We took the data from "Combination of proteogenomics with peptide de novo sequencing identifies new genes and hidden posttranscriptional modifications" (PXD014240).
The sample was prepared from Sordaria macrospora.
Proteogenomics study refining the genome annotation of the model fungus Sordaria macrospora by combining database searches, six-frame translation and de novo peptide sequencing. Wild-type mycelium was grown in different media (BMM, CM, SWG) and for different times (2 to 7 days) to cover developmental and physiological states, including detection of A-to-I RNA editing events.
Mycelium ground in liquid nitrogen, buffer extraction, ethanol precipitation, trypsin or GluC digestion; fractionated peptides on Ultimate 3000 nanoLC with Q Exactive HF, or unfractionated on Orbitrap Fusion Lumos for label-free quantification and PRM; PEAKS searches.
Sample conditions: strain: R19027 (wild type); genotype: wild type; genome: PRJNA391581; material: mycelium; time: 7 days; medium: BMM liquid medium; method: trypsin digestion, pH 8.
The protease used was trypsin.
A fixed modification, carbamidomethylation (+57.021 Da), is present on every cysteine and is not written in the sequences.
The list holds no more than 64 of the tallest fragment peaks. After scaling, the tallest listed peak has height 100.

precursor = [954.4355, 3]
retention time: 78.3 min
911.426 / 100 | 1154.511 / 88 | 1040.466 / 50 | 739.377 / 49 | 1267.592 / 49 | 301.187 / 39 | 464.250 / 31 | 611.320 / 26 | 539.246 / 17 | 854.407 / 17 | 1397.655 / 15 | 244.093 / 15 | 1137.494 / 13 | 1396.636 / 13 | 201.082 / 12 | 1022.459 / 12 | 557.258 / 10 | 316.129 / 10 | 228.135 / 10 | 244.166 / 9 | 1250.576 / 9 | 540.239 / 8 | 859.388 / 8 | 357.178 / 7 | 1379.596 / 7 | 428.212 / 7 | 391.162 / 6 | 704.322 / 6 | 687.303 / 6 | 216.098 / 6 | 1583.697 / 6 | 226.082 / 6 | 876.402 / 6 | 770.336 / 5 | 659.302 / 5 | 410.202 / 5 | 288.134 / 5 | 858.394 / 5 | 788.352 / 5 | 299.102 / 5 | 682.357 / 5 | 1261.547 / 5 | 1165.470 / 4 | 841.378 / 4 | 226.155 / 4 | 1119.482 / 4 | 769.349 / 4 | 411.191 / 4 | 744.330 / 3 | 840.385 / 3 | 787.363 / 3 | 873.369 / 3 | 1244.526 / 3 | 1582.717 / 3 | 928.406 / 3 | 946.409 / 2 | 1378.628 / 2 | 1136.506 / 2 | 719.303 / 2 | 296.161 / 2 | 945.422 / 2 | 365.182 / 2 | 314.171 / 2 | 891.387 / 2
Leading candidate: EALNEFTASTGGTWELNEGDGAFYGPK
Confidence: 99%
Modified residues: none; Precursor mass error: +0.7 ppm; Intensity explained: 87%; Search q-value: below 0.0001; From protein: threonine--tRNA ligase (SMACR_03505, A0A8S8ZFC1); Organism: Sordaria macrospora; Stretches of unproven order: E1-L3, T7-A8, S9-T13, P26-K27
Fragment ions:
911.426 / 100 = y9 | 1154.511 / 88 = y11 | 1040.466 / 50 = y10 | 739.377 / 49 = y7 | 1267.592 / 49 = y12 | 301.187 / 39 = y3 | 464.250 / 31 = y4 | 611.320 / 26 = y5 | 539.246 / 17 = b5-18 | 854.407 / 17 = y8 | 1397.655 / 15 = none | 244.093 / 15 = NE internal | 1137.494 / 13 = y11-17 | 1396.636 / 13 = y13 | 201.082 / 12 = none | 1022.459 / 12 = y10-18 | 557.258 / 10 = b5 | 316.129 / 10 = WE internal | 228.135 / 10 = LN internal | 244.166 / 9 = y2 | 1250.576 / 9 = y12-17 | 540.239 / 8 = none | 859.388 / 8 = b8-17 | 357.178 / 7 = LNE internal | 1379.596 / 7 = y13-17 | 428.212 / 7 = b4 | 391.162 / 6 = NEF internal | 704.322 / 6 = b6 | 687.303 / 6 = b6-17 | 216.098 / 6 = TGG internal | 1583.697 / 6 = none | 226.082 / 6 = NE-18 internal | 876.402 / 6 = b8 | 770.336 / 5 = none | 659.302 / 5 = none | 410.202 / 5 = b4-18 | 288.134 / 5 = TW internal | 858.394 / 5 = b8-18 | 788.352 / 5 = b7-17 | 299.102 / 5 = none | 682.357 / 5 = y6 | 1261.547 / 5 = none | 1165.470 / 4 = none | 841.378 / 4 = none | 226.155 / 4 = y2-18 | 1119.482 / 4 = none | 769.349 / 4 = none | 411.191 / 4 = b4-17 | 744.330 / 3 = none | 840.385 / 3 = none | 787.363 / 3 = b7-18 | 873.369 / 3 = none | 1244.526 / 3 = none | 1582.717 / 3 = y14 | 928.406 / 3 = none | 946.409 / 2 = b9-17 | 1378.628 / 2 = y13-18 | 1136.506 / 2 = y11-18 | 719.303 / 2 = none | 296.161 / 2 = b3-18 | 945.422 / 2 = b9-18 | 365.182 / 2 = none | 314.171 / 2 = b3 | 891.387 / 2 = none